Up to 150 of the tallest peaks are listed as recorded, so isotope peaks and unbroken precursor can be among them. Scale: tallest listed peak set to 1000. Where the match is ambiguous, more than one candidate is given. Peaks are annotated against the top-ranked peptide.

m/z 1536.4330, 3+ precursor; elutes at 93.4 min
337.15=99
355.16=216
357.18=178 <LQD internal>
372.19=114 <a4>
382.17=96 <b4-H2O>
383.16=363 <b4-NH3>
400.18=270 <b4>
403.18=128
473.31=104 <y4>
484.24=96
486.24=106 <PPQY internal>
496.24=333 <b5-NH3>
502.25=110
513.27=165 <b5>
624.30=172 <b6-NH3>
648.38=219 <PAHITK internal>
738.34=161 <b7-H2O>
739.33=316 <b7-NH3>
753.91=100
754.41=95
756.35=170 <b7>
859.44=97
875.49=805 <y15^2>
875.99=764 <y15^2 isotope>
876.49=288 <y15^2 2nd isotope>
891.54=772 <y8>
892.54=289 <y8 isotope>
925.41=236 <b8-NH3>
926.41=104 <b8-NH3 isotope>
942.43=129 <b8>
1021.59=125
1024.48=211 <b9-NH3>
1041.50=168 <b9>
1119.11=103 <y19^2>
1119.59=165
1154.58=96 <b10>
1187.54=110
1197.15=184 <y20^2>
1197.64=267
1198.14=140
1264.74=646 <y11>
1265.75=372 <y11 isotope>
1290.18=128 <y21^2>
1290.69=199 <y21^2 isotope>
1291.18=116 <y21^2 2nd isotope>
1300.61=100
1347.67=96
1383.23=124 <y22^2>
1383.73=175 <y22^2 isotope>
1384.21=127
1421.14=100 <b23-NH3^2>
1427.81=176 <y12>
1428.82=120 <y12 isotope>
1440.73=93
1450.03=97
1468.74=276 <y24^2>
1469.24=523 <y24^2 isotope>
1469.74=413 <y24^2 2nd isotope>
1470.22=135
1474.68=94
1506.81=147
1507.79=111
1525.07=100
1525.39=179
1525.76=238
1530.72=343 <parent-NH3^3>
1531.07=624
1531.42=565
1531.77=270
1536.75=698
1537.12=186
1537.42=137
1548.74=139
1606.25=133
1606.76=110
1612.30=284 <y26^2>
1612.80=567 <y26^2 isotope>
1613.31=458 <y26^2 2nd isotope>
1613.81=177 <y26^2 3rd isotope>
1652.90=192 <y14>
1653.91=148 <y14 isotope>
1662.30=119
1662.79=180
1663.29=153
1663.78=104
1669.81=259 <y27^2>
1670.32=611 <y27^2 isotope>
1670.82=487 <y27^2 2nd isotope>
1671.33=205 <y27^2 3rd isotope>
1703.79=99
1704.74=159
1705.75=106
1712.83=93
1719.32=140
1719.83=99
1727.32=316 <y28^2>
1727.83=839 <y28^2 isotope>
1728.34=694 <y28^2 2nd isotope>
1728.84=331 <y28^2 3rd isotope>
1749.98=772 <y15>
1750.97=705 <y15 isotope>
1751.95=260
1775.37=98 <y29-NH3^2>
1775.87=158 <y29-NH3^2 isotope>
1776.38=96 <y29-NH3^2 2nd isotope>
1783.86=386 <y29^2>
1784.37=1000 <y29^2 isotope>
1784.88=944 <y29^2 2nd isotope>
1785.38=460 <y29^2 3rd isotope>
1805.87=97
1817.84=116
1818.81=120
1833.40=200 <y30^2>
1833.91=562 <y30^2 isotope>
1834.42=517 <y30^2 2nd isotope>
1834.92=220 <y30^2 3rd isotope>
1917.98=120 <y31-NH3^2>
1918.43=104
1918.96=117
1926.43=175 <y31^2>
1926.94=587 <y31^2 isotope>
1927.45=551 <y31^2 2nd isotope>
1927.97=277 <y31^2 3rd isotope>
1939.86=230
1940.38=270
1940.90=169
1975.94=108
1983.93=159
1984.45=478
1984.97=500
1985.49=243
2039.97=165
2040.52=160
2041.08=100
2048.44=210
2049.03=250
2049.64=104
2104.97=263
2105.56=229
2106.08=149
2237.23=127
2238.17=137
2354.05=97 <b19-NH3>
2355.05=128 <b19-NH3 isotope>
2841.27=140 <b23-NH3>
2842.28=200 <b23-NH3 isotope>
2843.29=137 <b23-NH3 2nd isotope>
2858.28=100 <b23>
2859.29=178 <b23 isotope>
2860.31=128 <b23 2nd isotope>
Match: QDGVLQDWVIDDC(+71.04)IGNWWRPNFEPPQYPYIPAHITKPK
Assignment confidence: fair, 70%

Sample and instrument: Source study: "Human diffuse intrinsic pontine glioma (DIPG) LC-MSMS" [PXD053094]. Species of origin: Homo sapiens. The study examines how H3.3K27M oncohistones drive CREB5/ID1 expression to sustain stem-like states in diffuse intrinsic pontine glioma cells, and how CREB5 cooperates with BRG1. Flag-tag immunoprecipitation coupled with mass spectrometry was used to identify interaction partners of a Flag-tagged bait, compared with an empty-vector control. Sample details: material: anti-Flag immunoprecipitate from whole-cell lysate; extract: Flag affinity pull-down, SDS-PAGE gel bands. Enzyme: trypsin. The instrument was Q Exactive HF, and the fragmentation method was HCD.